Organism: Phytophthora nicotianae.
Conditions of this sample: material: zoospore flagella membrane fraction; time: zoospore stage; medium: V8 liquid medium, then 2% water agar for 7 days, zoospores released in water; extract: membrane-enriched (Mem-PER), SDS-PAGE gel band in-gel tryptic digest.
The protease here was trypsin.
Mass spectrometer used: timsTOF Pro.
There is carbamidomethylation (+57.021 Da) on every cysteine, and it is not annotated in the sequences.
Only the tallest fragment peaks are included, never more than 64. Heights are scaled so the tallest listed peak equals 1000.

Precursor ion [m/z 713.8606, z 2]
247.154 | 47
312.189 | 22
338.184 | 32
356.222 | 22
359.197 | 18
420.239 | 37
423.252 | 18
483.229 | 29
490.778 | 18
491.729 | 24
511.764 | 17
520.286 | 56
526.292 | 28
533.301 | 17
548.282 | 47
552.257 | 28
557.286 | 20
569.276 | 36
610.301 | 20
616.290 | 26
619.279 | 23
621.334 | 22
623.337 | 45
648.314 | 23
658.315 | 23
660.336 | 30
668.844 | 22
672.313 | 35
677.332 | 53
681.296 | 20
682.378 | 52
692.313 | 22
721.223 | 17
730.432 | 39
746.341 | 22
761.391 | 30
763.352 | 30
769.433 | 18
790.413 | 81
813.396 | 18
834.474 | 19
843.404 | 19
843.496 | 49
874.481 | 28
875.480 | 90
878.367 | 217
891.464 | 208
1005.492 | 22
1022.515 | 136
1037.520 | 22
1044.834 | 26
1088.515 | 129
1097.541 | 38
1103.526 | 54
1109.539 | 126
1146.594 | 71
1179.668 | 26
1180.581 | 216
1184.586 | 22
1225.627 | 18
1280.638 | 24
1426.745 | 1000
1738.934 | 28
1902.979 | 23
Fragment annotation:
y8(2+) 511.764
y4 548.282
b6-H2O 619.279
y5 677.332
y6 790.413
y7 891.464
y8-NH3 1005.492
y8 1022.515
b10-NH3 1103.526
y9 1109.539
y10 1180.581
Proposed sequence: FVASMTLEQLCK, 0.99
Modifications: only the fixed ones | Molecular formula: C62H103N15O19S2 | Calculated mass: 1425.6996 Da | Intensity explained: 26% | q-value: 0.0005 | Order not shown by the fragments: F1-V2, Q9-K12